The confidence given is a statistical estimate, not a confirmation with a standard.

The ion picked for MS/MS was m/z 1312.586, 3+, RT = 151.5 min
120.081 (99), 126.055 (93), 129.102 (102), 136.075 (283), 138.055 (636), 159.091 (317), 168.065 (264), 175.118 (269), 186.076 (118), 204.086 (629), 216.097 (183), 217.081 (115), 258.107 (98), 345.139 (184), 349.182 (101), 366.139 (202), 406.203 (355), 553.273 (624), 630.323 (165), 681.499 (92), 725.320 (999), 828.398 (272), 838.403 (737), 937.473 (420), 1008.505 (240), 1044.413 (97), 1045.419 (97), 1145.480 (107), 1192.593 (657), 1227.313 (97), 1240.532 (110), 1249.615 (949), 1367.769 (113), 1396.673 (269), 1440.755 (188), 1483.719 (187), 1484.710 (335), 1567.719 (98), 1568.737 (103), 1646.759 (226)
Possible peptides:
- GSWEQDFGHPVSQESSWSQEYSFGPSAVLGDFGSSR selected as M+1 (prob. 85%)
Source protein: SURP and G-patch domain-containing protein 2 (SUGP2, Q8IX01)
Location: 142-177
Interpreted peaks: immonium F = 120.081, immonium Y = 136.075, immonium W = 159.091, y1 = 175.118, int SQ = 216.097, int ES = 217.081, int EQ = 258.107, int SQE = 345.139, y3 = 349.182, y4 = 406.203, y5 = 553.273, y7 = 725.320, y8 = 838.403, y9 = 937.473, y10 = 1008.505, b9 = 1044.413, b9 isotope = 1045.419, y12 = 1192.593, b11 = 1240.532, y13 = 1249.615, y14 = 1396.673, y15 = 1483.719, y15 isotope = 1484.710

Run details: Species sampled: Homo sapiens. The peptides come from proteins digested with trypsin. For these spectra the fragmentation method was HCD.